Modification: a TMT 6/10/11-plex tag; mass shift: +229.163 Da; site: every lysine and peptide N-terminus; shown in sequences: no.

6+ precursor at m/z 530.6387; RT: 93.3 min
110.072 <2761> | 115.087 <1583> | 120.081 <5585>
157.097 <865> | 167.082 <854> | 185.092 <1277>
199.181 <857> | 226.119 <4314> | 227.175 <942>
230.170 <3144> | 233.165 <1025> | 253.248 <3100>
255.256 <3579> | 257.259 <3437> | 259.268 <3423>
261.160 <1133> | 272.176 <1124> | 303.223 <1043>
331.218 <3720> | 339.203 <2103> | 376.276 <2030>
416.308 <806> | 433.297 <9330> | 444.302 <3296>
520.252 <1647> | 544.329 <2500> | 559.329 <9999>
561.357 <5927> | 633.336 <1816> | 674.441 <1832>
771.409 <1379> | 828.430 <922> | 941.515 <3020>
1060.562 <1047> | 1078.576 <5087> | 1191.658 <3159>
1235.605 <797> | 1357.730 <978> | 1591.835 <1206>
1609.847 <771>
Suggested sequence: TIDPN[+0.9840]GLHLPSFSPSPQLIFIIQGK
How sure: 98%
Other possibilities: none in contention
Modifications: deamidation on N5
Theoretical neutral mass: 3177.7844 Da
Precursor error: +1.3 ppm
Explained intensity: 84%
Backbone bonds with an ion: 13 of 24
Measured neutral mass: 3177.789 Da
Order not fixed by the main ion series: P4-N5, P10-S13, P14-I21
Interpreted peaks:
559.329 b3
433.297 y2
561.357 y3
120.081 immonium F
1078.576 b8
226.119 PQ internal
331.218 b1
444.302 b2
1191.658 b9
230.170 whole tag
941.515 b7
110.072 immonium H
544.329 y3-NH3
339.203 PQL internal
376.276 y1
674.441 y4
633.336 PN[+0.9840]GLHL internal
520.252 PN[+0.9840]GLH internal
771.409 b5
185.092 PS internal
1591.835 b13-H2O
261.160 IF internal
1060.562 b8-H2O
303.223 a1
233.165 IF-CO internal
1357.730 b11-H2O
227.175 LI internal
828.430 b6
157.097 PS-CO internal
199.181 LI-CO internal
167.082 PS-H2O internal
416.308 a2
1609.847 b13

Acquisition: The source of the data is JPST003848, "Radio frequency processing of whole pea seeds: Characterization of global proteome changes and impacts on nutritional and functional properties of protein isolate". The sample analysed here came from Lathyrus oleraceus subsp. oleraceus. Experimental condition: material: seed protein isolate. Protease: trypsin. The spectra were recorded on Q Exactive.